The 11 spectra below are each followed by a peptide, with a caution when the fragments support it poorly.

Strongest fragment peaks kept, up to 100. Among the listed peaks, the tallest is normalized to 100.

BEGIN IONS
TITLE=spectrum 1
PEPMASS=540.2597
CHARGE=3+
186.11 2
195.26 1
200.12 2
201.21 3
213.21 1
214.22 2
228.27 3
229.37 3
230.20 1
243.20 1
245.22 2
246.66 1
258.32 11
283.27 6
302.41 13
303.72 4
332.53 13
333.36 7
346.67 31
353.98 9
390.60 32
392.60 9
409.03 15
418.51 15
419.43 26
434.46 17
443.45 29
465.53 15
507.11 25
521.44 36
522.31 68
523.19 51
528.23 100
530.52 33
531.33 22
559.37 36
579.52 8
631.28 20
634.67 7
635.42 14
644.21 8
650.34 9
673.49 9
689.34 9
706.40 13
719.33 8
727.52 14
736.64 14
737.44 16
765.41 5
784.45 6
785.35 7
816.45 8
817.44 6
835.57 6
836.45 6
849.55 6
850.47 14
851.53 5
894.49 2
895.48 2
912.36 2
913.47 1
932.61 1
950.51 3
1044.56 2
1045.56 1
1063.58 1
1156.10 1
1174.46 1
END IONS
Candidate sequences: unknown

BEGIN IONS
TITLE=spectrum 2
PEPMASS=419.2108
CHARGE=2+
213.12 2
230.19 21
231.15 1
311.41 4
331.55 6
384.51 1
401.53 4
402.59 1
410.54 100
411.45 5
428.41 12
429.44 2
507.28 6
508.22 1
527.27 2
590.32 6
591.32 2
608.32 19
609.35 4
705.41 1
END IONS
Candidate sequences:
1) FYVPTPN | confident, 99%
Error: +0.2 ppm | Order not fixed by the main ion series: F1-Y2
Peak annotations:
  410.54 precursor-H2O++
  230.19 y2+
  608.32 b5+
  428.41 y4+
  507.28 b4+
  590.32 b5-H2O+
  609.35 b5+ iso1
  311.41 b2+
  591.32 b5-H2O+ iso1
  429.44 y4+ iso1
  705.41 b6+
  508.22 b4+ iso1

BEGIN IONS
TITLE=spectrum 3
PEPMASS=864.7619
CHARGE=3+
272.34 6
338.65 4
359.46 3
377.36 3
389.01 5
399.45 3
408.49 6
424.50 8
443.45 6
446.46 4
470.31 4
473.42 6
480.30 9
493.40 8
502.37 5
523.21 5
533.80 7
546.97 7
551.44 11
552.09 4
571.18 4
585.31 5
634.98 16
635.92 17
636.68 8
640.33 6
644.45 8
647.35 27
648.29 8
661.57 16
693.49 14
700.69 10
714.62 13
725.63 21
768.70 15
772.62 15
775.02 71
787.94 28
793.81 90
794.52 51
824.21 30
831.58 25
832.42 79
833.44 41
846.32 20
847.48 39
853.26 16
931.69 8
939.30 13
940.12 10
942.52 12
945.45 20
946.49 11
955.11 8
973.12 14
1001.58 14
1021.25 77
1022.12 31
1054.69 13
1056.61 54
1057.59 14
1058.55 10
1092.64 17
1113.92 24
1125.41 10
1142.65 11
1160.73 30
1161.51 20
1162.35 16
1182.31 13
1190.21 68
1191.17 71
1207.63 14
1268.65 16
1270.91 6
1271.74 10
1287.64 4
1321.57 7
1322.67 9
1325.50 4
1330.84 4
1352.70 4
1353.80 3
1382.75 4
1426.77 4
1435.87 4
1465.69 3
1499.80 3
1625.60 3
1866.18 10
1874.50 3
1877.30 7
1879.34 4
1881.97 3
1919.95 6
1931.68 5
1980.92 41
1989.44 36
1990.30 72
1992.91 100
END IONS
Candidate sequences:
1) VLGPLAYDKGQQNN[Deamidated]FLGQGM[Oxidation]GNPR at M+1 | likely, 70%
2) VLGPLAYDKGQQN[Deamidated]NFLGQGM[Oxidation]GNPR at M+1 | unlikely, 20%
Peak annotations (best match):
  793.81 y22+++
  832.42 y8+
  1021.25 y18++
  775.02 y21+++
  1190.21 y22++
  1056.61 y19++
  833.44 y8+ iso1
  1160.73 b22++
  824.21 b15++
  647.35 y6+
  831.58 y23+++
  725.63 y13++
  945.45 y9+
  635.92 b12++
  1092.64 y10+
  661.57 y12++
  973.12 b18++
  1207.63 y11+
  1001.58 b19++
  714.62 b7+
  939.30 y17++
  946.49 y9+ iso1
  1142.65 b11+
  551.44 b6+
  480.30 b5+
  648.29 y6+ iso1
  546.97 y10++
  1321.57 y12+
  1270.91 b12+
  272.34 y2+
  473.42 y9++
  443.45 y4+
  1499.80 b14+

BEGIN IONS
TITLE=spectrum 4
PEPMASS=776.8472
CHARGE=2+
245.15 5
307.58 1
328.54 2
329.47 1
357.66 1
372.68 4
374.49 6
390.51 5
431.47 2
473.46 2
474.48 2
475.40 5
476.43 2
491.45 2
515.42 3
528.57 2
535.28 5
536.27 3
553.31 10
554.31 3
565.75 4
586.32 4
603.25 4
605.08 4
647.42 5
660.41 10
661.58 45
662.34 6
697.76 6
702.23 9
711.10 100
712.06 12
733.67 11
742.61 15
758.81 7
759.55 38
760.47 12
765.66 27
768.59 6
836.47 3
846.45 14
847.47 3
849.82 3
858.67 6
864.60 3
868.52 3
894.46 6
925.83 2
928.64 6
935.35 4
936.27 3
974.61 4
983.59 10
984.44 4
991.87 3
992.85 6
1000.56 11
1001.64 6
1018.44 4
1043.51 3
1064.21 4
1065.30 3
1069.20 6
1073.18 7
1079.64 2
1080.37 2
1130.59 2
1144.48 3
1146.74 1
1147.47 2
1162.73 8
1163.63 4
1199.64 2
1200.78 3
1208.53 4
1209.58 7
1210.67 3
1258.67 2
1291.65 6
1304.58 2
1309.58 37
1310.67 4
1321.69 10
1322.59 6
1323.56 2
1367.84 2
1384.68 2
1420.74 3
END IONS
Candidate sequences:
1) EM[Oxidation]LYGPENEELVN | probable, 85%
Error: +2.3 ppm | Order not fixed by the main ion series: E1-Y4, G5-P6
Peak annotations:
  846.45 y7+
  1000.56 y9+
  983.59 y9-NH3+
  553.31 b4+
  1321.69 b11+
  1001.64 y9+ iso1
  1322.59 b11+ iso1
  535.28 b4-H2O+
  1208.53 b10+
  603.25 y5+
  984.44 y9-NH3+ iso1
  586.32 y5-NH3+
  847.47 y7+ iso1
  554.31 b4+ iso1
  1420.74 b12+
  836.47 b7+
  474.48 y4+

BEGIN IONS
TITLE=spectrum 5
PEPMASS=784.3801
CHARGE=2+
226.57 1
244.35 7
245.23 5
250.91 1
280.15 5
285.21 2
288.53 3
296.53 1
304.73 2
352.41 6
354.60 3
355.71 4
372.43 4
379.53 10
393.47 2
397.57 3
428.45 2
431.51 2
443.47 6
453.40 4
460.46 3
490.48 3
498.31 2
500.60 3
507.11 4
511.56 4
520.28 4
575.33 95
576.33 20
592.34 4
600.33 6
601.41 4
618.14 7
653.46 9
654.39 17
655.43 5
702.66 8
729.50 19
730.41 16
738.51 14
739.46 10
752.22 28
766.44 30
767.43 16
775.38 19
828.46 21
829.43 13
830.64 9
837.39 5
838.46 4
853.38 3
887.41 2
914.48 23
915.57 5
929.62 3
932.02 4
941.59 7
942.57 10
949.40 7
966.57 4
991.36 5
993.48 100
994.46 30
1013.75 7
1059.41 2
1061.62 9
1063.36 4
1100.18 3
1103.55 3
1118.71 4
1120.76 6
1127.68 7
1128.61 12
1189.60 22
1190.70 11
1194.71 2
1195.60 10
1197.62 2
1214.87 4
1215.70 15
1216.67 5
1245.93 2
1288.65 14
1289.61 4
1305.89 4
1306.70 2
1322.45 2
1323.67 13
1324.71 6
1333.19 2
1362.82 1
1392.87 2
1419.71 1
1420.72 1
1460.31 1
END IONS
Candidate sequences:
1) M[Oxidation]GFSDALVEDLQ[Deamidated]PK at M+1 | possible, 50%
2) M[Oxidation]GFSDALVEDLQPK at M+2 | unlikely, 35%
Peak annotations (best match):
  730.41 y6+
  1215.70 y11+
  738.51 b7+
  1323.67 b12+
  1128.61 y10+
  942.57 y8+
  1013.75 y9+
  244.35 y2+
  1324.71 b12+ iso1
  837.39 b8+
  1216.67 y11+ iso1
  601.41 y5+
  966.57 b9+
  1194.71 b11+
  1197.62 y11-H2O+
  1420.72 b13+

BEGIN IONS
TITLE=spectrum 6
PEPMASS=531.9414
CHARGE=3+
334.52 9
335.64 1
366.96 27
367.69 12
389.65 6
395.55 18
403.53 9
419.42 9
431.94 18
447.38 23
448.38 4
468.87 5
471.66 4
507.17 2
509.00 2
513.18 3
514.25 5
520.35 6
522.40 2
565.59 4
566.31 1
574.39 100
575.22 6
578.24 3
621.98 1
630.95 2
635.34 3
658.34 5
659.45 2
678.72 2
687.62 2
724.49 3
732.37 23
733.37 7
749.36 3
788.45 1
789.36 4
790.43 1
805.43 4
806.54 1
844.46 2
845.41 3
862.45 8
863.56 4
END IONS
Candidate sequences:
1) YGLLPNFGPGAM[Oxidation]NVK | confident, 99%
Error: +0.2 ppm | Order not fixed by the main ion series: Y1-L3, P5-N6, M12-V14
Peak annotations:
  574.39 y11++
  366.96 y7++
  447.38 b4+
  732.37 y7+
  395.55 y8++
  431.94 b8++
  403.53 b7++
  862.45 b8+
  733.37 y7+ iso1
  658.34 b6+
  468.87 y9++
  805.43 b7+
  448.38 b4+ iso1
  863.56 b8+ iso1
  789.36 y8+
  724.49 b14++
  635.34 y6+
  845.41 b8-NH3+
  578.24 y5+
  630.95 y12++
  507.17 y4+
  659.45 b6+ iso1
  806.54 b7+ iso1
  790.43 y8+ iso1

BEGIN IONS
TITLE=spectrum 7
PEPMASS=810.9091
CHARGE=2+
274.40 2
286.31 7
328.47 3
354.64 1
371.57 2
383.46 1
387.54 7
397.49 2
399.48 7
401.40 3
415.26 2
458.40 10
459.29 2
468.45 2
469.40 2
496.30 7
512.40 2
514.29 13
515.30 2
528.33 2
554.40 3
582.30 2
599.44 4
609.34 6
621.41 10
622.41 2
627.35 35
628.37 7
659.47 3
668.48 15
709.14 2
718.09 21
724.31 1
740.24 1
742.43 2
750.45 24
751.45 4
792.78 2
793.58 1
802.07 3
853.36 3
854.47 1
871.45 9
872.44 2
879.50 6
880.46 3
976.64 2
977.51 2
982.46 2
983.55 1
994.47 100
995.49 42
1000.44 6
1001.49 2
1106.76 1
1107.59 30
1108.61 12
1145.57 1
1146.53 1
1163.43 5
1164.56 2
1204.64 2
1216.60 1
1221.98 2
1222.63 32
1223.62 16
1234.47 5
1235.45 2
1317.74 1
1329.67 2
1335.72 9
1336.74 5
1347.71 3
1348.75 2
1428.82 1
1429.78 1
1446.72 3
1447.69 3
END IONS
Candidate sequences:
1) GEVLDLN[Deamidated]EEYALVR | confident, 99%
Error: -0.4 ppm | Order not fixed by the main ion series: G1-E2
Peak annotations:
  994.47 y8+
  995.49 y8+ iso1
  627.35 b6+
  1222.63 y10+
  1107.59 y9+
  750.45 y6+
  718.09 y12++
  1223.62 y10+ iso1
  668.48 y11++
  514.29 b5+
  1108.61 y9+ iso1
  621.41 y5+
  458.40 y4+
  1335.72 y11+
  871.45 b8+
  628.37 b6+ iso1
  286.31 b3+
  496.30 b5-H2O+
  609.34 b6-H2O+
  879.50 y7+
  1000.44 b9+
  1163.43 b10+
  1234.47 b11+
  1336.74 y11+ iso1
  751.45 y6+ iso1
  599.44 a6+
  880.46 y7+ iso1
  1447.69 b13+ iso1
  1446.72 b13+
  659.47 y11-H2O++
  802.07 precursor-H2O++
  1347.71 b12+
  554.40 y9++
  853.36 b8-H2O+
  622.41 y5+ iso1
  742.43 b7+
  515.30 b5+ iso1
  1164.56 b10+ iso1
  872.44 b8+ iso1
  459.29 y4+ iso1
  1235.45 b11+ iso1
  1001.49 b9+ iso1
  1348.75 b12+ iso1

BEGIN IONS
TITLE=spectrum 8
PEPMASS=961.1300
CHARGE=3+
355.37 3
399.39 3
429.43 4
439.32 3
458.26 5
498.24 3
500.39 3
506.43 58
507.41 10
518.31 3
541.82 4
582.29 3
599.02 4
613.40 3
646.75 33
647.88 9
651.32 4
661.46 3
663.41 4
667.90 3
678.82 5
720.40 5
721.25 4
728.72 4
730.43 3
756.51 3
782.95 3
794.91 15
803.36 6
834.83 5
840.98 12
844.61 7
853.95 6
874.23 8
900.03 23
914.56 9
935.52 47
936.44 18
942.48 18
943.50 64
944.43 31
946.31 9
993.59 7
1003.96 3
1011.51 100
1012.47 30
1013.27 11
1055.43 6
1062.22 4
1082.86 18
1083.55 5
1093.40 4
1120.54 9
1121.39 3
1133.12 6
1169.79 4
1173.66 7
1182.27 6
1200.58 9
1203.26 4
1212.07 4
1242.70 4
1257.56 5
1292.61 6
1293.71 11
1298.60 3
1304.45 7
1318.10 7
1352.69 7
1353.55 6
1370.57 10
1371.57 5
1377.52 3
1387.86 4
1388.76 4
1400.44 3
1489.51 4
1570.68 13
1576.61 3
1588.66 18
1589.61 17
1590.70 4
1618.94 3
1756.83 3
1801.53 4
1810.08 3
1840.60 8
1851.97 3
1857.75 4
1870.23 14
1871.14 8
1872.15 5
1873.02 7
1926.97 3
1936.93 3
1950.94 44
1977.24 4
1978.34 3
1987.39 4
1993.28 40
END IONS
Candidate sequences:
1) ISADVGSEDYYGIAM[Oxidation]PLAPPGEINQTR at M+1 | probable, 90%
Order not fixed by the main ion series: I1-G6, S7-D9, P16-L17, P20-I23, N24-R27
Peak annotations:
  1011.51 y9+
  506.43 y9++
  935.52 b18++
  646.75 y12++
  1012.47 y9+ iso1
  900.03 b17++
  1082.86 y10+
  1588.66 b15+
  1589.61 b15+ iso1
  794.91 b15++
  1570.68 b15-H2O+
  840.98 y16++
  1370.57 b13+
  914.56 y8+
  1200.58 b11+
  993.59 y9-H2O+
  1292.61 y12+
  1182.27 b23++
  720.40 y13++
  1371.57 b13+ iso1
  1257.56 b12+
  1169.79 y21++
  541.82 y10++
  518.31 y4+
  1003.96 y18++

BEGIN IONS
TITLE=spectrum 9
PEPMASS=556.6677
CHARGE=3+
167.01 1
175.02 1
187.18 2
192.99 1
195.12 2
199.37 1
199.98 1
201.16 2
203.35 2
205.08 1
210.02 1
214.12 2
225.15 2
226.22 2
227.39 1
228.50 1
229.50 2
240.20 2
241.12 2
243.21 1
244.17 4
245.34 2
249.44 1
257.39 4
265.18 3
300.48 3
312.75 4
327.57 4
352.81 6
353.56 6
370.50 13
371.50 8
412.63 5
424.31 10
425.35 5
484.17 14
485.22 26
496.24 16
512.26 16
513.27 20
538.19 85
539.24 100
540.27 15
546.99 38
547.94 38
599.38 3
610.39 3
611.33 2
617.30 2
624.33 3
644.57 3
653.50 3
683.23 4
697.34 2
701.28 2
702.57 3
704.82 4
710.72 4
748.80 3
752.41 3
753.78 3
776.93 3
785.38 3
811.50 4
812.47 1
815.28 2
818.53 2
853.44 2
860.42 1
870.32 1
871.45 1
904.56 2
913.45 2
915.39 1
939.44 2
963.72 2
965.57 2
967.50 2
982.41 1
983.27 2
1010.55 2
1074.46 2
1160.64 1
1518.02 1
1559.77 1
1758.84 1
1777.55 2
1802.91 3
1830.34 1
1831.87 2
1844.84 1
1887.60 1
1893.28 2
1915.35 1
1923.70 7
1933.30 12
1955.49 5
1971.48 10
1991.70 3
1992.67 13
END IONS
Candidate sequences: unknown

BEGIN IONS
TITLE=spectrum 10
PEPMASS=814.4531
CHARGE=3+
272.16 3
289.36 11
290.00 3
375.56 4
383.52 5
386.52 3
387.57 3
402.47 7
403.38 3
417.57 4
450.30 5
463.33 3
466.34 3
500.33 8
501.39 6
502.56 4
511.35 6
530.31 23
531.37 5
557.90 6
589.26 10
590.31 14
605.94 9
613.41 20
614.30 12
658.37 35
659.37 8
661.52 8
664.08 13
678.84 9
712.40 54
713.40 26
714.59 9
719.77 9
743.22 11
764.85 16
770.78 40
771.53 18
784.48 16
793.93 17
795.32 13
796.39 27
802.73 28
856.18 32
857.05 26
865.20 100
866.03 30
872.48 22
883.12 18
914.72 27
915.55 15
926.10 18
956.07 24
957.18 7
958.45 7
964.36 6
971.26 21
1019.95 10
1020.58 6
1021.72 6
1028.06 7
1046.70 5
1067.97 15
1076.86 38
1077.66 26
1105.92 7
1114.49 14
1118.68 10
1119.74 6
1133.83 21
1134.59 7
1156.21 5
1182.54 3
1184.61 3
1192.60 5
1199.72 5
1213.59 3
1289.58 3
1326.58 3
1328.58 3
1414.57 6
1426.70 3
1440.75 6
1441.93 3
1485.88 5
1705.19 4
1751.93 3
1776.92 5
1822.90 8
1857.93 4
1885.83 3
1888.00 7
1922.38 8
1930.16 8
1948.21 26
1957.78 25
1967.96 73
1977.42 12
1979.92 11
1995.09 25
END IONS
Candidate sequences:
1) SNKAVIVPFEQLNQTLQQINR at M+1 | confident, 99%
Order not fixed by the main ion series: S1-V5, P8-F9
Peak annotations:
  865.20 y14++
  712.40 b7+
  1076.86 b19++
  658.37 y5+
  856.18 y14-H2O++
  914.72 y15++
  713.40 b7+ iso1
  956.07 b17++
  530.31 y4+
  872.48 y7+
  1133.83 b20++
  971.26 y16++
  613.41 b6+
  883.12 b16-H2O++
  771.53 y6+
  1114.49 y9+
  664.08 b12++
  743.22 y12++
  289.36 y2+
  1019.95 b18++
  678.84 y11++
  659.37 y5+ iso1
  500.33 b5+
  557.90 y9++
  1440.75 b13+
  531.37 y4+ iso1
  1213.59 b11+
  272.16 y2-NH3+
  1441.93 b13+ iso1

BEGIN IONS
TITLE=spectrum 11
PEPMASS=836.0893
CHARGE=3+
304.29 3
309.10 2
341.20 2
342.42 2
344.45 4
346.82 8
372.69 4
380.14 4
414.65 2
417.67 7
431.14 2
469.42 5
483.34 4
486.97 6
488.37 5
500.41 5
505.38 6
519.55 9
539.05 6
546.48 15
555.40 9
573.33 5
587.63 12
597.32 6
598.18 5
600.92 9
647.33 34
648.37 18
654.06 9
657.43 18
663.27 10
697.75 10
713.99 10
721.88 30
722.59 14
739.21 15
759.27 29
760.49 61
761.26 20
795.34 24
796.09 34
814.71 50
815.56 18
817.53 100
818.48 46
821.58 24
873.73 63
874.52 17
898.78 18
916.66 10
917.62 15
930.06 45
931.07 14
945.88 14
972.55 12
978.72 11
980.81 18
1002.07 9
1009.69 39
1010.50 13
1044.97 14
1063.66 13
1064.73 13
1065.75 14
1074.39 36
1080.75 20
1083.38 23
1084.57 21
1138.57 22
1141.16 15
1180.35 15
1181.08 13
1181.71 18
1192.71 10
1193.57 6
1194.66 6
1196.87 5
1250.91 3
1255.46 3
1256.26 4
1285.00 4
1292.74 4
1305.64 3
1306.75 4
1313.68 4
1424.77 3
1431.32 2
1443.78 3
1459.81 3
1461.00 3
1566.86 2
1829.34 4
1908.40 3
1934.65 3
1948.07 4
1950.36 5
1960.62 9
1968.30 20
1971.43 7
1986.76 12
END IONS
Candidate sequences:
1) TEKEELVAHYLEM[Oxidation]VGLTEAAQK at M+1 | probable, 90%
2) TEKEELVAHYLEM[Oxidation]VGLTEAAQ[Deamidated]K | unlikely, 10%
Order not fixed by the main ion series: T1-E2, L6-H9, A20-Q21
Peak annotations (best match):
  817.53 y8+
  873.73 b15++
  760.49 y7+
  818.48 y8+ iso1
  930.06 b16++
  1009.69 y18++
  1074.39 y19++
  647.33 y6+
  721.88 b12++
  759.27 y20+++
  795.34 b13++
  1138.57 y20++
  1080.75 b19++
  648.37 y6+ iso1
  657.43 b11++
  980.81 b17++
  1180.35 b21++
  546.48 y5+
  1044.97 b18++
  1063.66 y10+
  916.66 y9+
  1192.71 y11+
  600.92 b10++
  519.55 b9++
  1193.57 y11+ iso1
  488.37 b4+
  1313.68 b11+
  1424.77 b12-H2O+
  1305.64 y12+
  309.10 b5++
  341.20 b3-H2O+

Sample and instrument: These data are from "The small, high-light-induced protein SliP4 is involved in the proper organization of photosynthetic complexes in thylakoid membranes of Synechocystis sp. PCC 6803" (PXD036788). Source species: Synechocystis sp. PCC 6803. Protein digestion was performed with trypsin. Instrument used: LTQ Orbitrap Velos. Low-resolution MS/MS; allow 0.5 m/z on fragment masses.